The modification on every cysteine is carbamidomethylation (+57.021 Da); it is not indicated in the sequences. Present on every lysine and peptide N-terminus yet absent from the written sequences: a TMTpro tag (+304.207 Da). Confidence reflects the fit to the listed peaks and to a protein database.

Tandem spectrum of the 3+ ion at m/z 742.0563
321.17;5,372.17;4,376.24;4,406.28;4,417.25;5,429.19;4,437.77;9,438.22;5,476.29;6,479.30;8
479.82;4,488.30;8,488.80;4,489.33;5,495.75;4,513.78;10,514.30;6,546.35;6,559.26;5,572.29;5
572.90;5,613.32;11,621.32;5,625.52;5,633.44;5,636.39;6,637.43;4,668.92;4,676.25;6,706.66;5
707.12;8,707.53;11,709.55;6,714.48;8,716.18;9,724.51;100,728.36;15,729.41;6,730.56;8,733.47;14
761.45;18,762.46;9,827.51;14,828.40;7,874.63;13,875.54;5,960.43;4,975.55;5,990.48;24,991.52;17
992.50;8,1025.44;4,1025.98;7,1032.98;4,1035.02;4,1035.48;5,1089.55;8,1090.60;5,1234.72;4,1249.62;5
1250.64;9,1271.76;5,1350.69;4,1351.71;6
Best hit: AIGSQLTCVYVDHGLMR, confident
Molecular formula: C90[13C]7H159N25[15N]2O28S2; Calculated monoisotopic mass: 2223.1465 Da; Share of listed intensity explained: 44%; Backbone bonds with an ion: 13 of 16; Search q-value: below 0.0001; Source protein: GMP synthase [glutamine-hydrolyzing] (guaA, A0ABY3WJW7); Species: Streptomyces formicae; Measured neutral mass: 2223.147 Da; Order taken from the database: I2-G3, G14-M16
Interpreted peaks:
ion	m/z
y8	990.48
b5	761.45
y8 13C	991.52
y6	728.36
a5	733.47
y7	827.51
b6	874.63
y5	613.32
b6²⁺	437.77
b5 13C	762.46
b7²⁺	488.30
y9	1089.55
y7 13C	828.40
y4	476.29
b3	546.35
y6 13C	729.41
b6 13C	875.54
y9 13C	1090.60
b7	975.55
y10²⁺	625.52
b8-H2O²⁺	559.26
b4	633.44
y10	1249.62
b1	376.24
b9	1234.72
y8²⁺	495.75
y11	1350.69
b16²⁺	1025.44

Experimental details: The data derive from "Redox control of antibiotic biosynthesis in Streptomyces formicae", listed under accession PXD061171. Taxonomy: Streptomyces formicae. Experimental condition: material: whole-cell biomass; medium: SFM agar; time: 5 days growth. The sample was digested using trypsin. Tandem mass spectra were obtained on Orbitrap Eclipse by means of CID fragmentation. Fragment tolerance: 0.5 m/z.